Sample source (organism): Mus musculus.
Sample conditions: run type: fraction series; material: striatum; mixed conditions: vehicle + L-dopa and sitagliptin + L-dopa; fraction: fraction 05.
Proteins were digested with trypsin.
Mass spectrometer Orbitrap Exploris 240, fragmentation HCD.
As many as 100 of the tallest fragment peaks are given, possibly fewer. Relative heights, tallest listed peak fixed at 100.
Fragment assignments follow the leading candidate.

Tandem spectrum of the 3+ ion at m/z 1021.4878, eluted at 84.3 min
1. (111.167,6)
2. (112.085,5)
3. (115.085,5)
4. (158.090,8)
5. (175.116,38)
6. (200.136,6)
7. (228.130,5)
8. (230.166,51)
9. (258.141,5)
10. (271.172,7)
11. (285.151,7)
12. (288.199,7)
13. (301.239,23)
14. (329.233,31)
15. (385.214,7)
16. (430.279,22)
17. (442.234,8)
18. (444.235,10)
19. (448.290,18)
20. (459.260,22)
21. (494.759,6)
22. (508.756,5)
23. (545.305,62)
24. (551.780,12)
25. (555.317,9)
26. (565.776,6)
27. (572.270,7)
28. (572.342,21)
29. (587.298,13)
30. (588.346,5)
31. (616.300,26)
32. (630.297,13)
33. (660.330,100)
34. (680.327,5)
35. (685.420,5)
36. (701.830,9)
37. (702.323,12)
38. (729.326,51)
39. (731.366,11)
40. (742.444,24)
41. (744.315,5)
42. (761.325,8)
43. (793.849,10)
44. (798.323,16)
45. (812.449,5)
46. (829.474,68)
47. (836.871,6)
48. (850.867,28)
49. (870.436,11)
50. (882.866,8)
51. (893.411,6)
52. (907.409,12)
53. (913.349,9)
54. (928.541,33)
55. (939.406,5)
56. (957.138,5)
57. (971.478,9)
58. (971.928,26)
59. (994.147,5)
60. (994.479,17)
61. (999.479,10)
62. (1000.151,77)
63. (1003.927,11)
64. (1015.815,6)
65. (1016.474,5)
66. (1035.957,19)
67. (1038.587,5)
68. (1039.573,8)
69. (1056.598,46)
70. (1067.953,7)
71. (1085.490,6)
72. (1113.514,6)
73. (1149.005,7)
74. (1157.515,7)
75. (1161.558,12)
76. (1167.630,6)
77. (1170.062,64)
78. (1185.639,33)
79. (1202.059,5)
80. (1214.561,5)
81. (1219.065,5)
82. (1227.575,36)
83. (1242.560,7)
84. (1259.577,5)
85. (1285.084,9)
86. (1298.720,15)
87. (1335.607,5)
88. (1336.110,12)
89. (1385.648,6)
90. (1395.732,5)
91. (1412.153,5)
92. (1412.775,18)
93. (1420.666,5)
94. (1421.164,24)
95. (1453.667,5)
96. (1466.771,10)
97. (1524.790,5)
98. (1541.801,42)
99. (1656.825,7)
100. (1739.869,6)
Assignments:
| m/z | ion |
|---|---|
| 175.116 | y1 +R |
| 288.199 | y2 +L |
| 459.260 | y4 +GN |
| 572.342 | y5 +I |
| 685.420 | y6 +I |
| 742.444 | y7 +G |
| 829.474 | y8 +S |
| 928.541 | y9 +V |
| 1056.598 | y10 +Q |
| 1185.639 | y11 +E |
| 1298.720 | y12 +L |
| 1412.775 | y13 +N |
| 1541.801 | y14 +E |
| 1656.825 | y15 +D |
| 1202.059 | y21++ |
| 1259.577 | y22++ +D |
| 329.233 | b1 +[+229.1629]-V |
| 430.279 | b2 +T |
| 545.305 | b3 +N[+0.9840] |
| 660.330 | b4 +D |
| 731.366 | b5 +A |
| 444.235 | b6++ +R |
| 508.756 | b7++ +E |
| 565.776 | b8++ +N |
| 630.297 | b9++ +E |
| 761.325 | b11++ +M[+15.9949]D |
| 882.866 | b13++ +EN |
| 939.406 | b14++ +L |
| 1003.927 | b15++ +E |
| 1067.953 | b16++ +Q |
| 158.090 | y1-NH3 |
| 271.172 | y2-NH3 |
| 385.214 | y3-NH3 |
| 442.234 | y4-NH3 |
| 555.317 | y5-NH3 |
| 812.449 | y8-NH3 |
| 1038.587 | y10-H2O |
| 1039.573 | y10-NH3 |
| 1167.630 | y11-H2O |
| 1395.732 | y13-NH3 |
| 1524.790 | y14-NH3 |
| 1739.869 | y16-CH4SO |
| 1170.062 | y21-CH4SO++ |
| 1227.575 | y22-CH4SO++ |
| 870.436 | b6-NH3 |
| 999.479 | b7-NH3 |
| 1113.514 | b8-NH3 |
| 1242.560 | b9-NH3 |
| 301.239 | a1 |
| 1000.151 | p-CH4SO+++ |
| 1015.815 | p-NH3+++ |
| 200.136 | NL-CO internal |
| 228.130 | NL internal |
| 258.141 | SGI internal |
| 285.151 | IGN internal |
| 112.085 | immonium R-NH3 |
| 230.166 | tag ion |
Top candidate: [+229.1629]-VTN[+0.9840]DARENEM[+15.9949]DENLEQVSGIIGNLR
Probability correct: 0.99
Close rivals: none
Modifications: a TMT 6/10/11-plex tag on the N-terminus, deamidation on N3 and oxidation on M10
Molecular formula: C122[13C]4H209N36[15N]O49S
Monoisotopic mass: 3061.4825 Da
Mass error: -13.4 ppm
Explained intensity: 70%
Cleavages seen: 23 of 24
Protein match: Synaptosomal-associated protein 25 (Snap25, P60879)
Order not shown by the fragments: G22-N23